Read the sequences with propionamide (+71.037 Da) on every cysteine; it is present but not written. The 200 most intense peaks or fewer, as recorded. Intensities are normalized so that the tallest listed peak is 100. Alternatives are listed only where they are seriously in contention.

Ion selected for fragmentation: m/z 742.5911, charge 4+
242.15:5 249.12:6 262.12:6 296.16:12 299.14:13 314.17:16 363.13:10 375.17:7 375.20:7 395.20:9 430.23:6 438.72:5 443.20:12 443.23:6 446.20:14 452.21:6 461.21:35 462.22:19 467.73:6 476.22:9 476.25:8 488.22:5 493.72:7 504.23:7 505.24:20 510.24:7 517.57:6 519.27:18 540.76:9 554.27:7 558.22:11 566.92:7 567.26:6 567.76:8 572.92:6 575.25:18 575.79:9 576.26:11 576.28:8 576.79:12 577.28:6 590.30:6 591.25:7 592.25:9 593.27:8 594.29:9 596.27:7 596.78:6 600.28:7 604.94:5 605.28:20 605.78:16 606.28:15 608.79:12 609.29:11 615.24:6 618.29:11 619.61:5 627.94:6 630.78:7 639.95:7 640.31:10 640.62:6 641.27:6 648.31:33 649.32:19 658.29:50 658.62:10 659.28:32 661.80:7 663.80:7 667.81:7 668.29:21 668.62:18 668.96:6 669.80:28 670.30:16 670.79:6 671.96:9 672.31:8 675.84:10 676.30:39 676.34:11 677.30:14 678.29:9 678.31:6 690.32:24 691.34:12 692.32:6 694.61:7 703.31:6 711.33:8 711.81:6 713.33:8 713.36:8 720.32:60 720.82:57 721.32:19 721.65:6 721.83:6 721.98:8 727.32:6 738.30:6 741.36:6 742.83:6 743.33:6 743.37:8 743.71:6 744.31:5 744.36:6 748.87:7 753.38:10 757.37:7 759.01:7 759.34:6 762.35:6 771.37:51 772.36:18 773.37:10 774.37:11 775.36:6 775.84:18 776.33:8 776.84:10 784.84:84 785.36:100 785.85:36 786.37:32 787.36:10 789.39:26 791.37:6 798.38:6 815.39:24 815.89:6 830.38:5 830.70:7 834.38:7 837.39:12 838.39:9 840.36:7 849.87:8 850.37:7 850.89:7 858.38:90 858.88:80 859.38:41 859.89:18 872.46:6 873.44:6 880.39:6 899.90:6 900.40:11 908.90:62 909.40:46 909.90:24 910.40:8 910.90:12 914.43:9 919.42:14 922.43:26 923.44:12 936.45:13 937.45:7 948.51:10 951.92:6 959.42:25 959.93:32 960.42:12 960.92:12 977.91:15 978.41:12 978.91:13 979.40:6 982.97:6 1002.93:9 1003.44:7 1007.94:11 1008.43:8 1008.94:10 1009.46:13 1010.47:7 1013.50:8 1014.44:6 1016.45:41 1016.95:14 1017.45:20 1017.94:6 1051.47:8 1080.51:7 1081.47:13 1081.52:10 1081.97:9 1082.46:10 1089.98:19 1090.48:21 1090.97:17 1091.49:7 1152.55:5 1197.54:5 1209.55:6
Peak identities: 519.27 (y4); 648.31 (y5); 922.43 (y7); 1009.46 (y8); 505.24 (y8^2); 1080.51 (y9); 540.76 (y9^2); 1209.55 (y10); 605.28 (y10^2); 669.80 (y11^2); 720.32 (y12^2); 784.84 (y13^2); 858.38 (y14^2); 908.90 (y15^2); 959.42 (y16^2); 639.95 (y16^3); 1016.45 (y17^2); 1089.98 (y18^2); 461.21 (b4); 575.25 (b5); 676.30 (b6); 789.39 (b7); 936.45 (b8); 430.23 (y3-18); 596.27 (y10-18^2); 711.81 (y12-17^2); 775.84 (y13-18^2); 849.87 (y14-17^2); 899.90 (y15-18^2); 1007.94 (y17-17^2); 1081.47 (y18-17^2); 443.20 (b4-18); 558.22 (b5-17); 658.29 (b6-18); 771.37 (b7-18); 772.36 (b7-17); 919.42 (b8-17); 375.20 (internal-LFN); 476.25 (internal-NTLF); 576.26 (b5 M+1); 605.78 (y10^2 M+1); 606.28 (y10^2 M+2); 670.30 (y11^2 M+1); 677.30 (b6 M+1); 678.31 (b6 M+2); 720.82 (y12^2 M+1); 721.32 (y12^2 M+2); 721.83 (y12^2 M+3); 776.33 (y13-18^2 M+1); 776.84 (y13-18^2 M+2); 850.37 (y14-17^2 M+1); 858.88 (y14^2 M+1); 859.38 (y14^2 M+2); 859.89 (y14^2 M+3); 900.40 (y15-18^2 M+1); 909.40 (y15^2 M+1); 909.90 (y15^2 M+2); 910.40 (y15^2 M+3); 923.44 (y7 M+1); 937.45 (b8 M+1); 959.93 (y16^2 M+1); 960.42 (y16^2 M+2); 960.92 (y16^2 M+3); 1008.43 (y17-17^2 M+1); 1008.94 (y17-17^2 M+2); 1010.47 (y8 M+1); 1016.95 (y17^2 M+1); 1017.45 (y17^2 M+2); 1081.97 (y18-17^2 M+1); 1090.48 (y18^2 M+1); 1090.97 (y18^2 M+2)
Leading candidate: (+27.99)-STLMNTLFNTTFETEEASHHEACVR (0.35); else S(+27.99)TLMNTLFNTTFETEEASHHEACVR (0.30); else ST(+27.99)LMNTLFNTTFETEEASHHEACVR (0.15); else other (0.20)
Localization is not certain.

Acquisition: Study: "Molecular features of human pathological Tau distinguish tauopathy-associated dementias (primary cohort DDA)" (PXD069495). Organism: Homo sapiens. Sample details: material: cerebral cortex; clinical group: chronic traumatic encephalopathy; extract: sarkosyl-insoluble fraction. Protease: trypsin. Acquired on timsTOF Pro.